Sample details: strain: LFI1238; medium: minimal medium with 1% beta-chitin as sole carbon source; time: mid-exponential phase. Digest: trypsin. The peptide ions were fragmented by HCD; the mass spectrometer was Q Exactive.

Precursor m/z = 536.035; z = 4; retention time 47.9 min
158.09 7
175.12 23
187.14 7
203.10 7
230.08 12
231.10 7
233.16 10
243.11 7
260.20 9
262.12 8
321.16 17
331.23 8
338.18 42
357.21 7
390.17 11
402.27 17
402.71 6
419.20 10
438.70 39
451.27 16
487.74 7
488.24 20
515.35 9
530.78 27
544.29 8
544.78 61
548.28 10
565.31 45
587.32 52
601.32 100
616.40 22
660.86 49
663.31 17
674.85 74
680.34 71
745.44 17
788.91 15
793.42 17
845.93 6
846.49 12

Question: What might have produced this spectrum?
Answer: FRDEGRDVLLFIDNIYR
ID confidence: confident

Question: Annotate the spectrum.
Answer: b10^2 = 601.32; b11^2 = 674.85; y5 = 680.34; b9^2 = 544.78; y4 = 565.31; y2 = 338.18; b7^2 = 438.70; y1 = 175.12; b8^2 = 488.24; y5-17 = 663.31; y2-17 = 321.16; y6 = 793.42; y3 = 451.27; b13^2 = 788.91; int DN = 230.08; y4-17 = 548.28; b3 = 419.20; y1-17 = 158.09; b14^2 = 845.93
Probable co-eluting peptide: FNQIGSLTETLAAIK (3+, m/z 535.97): y2 = 260.20; b2 = 262.12; y3 = 331.23; b3 = 390.17; y4 = 402.27; y5 = 515.35; y6 = 616.40; y7 = 745.44; y8 = 846.49